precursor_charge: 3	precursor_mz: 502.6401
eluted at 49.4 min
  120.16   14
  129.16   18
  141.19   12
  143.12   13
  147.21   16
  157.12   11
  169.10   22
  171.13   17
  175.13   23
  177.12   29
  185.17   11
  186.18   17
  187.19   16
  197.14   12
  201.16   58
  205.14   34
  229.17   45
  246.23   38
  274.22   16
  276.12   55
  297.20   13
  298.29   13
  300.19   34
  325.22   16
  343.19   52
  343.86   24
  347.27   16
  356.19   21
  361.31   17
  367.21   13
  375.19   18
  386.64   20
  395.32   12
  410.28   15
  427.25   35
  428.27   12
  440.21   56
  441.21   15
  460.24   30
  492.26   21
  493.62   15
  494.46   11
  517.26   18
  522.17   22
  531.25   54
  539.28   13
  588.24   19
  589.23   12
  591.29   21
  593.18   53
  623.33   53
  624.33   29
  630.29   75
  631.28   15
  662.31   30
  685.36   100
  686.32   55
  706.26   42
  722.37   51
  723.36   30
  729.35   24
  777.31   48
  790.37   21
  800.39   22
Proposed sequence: VAK(+57.02)APVVVPAGVDVK
Probability: 80%
Runners-up: (+57.02)-VAKAPVVVPAGVDVK (10%)
The fragments leave the site open.
Observed mass: 1504.898 Da
Matched peaks for the first candidate: 685.36 y(7) | 686.32 y(7) iso1 | 623.33 b(6) | 343.19 y(7)(2+) | 722.37 b(7) | 246.23 y(2) | 427.25 b(4) | 723.36 b(7) iso1 | 460.24 y(4) | 624.33 b(6) iso1 | 492.26 y(10)(2+) | 356.19 b(3) | 588.24 y(6) | 517.26 y(5) | 361.31 y(3) | 171.13 b(2) | 147.21 y(1) | 143.12 a(2) | 428.27 b(4) iso1

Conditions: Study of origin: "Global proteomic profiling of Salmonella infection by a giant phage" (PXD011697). The sample was prepared from Salmonella phage SPN3US. Conditions of this sample: material: cells; medium: M9CA medium with glucose. Cleavage enzyme: trypsin. The mass spectrometer was Orbitrap Fusion Lumos. MS2 resolution: low (0.5 m/z tolerance).